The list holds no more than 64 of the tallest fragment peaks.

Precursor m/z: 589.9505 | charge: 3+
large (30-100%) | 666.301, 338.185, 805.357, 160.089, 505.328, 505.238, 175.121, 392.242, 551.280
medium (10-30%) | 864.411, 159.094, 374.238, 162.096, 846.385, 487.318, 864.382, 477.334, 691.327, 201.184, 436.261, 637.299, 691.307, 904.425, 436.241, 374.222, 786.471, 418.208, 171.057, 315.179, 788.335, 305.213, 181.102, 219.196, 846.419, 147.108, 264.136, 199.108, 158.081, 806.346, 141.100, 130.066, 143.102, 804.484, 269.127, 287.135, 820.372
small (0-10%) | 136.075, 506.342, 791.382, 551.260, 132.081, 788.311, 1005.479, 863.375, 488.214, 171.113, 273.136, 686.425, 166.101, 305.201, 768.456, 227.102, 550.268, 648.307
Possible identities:
1) [+304.2054]-MDDPTVNWSNER, highly likely
Formula: C67[13C]7H114N21[15N]O26S; Calculated monoisotopic mass: 1766.8201 Da; Mass error: +5.4 ppm; Explained intensity: 39%; Backbone bonds with an ion: 10 of 11; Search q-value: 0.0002; From protein: Eukaryotic peptide chain release factor GTP-binding subunit ERF3A (Gspt1, Q8R050); Organism: Mus musculus; Neutral mass: 1766.830 Da; Stretches of unproven order: N10-E11
Peak identities: W immonium at 159.094 | y1 at 175.121 | y2-NH3 at 287.135 | cleaved tag at 305.213 | y3 at 418.208 | b1 at 436.261 | y4-NH3 at 488.214 | y4 at 505.238 | b2 at 551.280 | b3-H2O at 648.307 | b3 at 666.301 | y5 at 691.307 | y6-NH3 at 788.335 | y6 at 805.357 | b5-H2O at 846.385 | b5 at 864.411 | y7 at 904.425 | y8 at 1005.479

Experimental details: The sample derives from Mus musculus. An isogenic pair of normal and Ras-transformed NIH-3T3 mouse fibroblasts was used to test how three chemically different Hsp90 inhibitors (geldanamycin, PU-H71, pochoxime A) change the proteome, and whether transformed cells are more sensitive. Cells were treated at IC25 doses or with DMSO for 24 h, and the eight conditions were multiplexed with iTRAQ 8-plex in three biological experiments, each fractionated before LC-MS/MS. Conditions of this sample: material: cultured fibroblast cells; time: 24 h treatment; medium: DMEM with 10% fetal bovine serum; mixed in run: normal NIH-3T3 and Ras-transformed NIH-3T3 cells treated with vehicle (DMSO), geldanamycin, PU-H71 or pochoxime A. Protease for the digest: trypsin. Source instrument: TripleTOF 5600.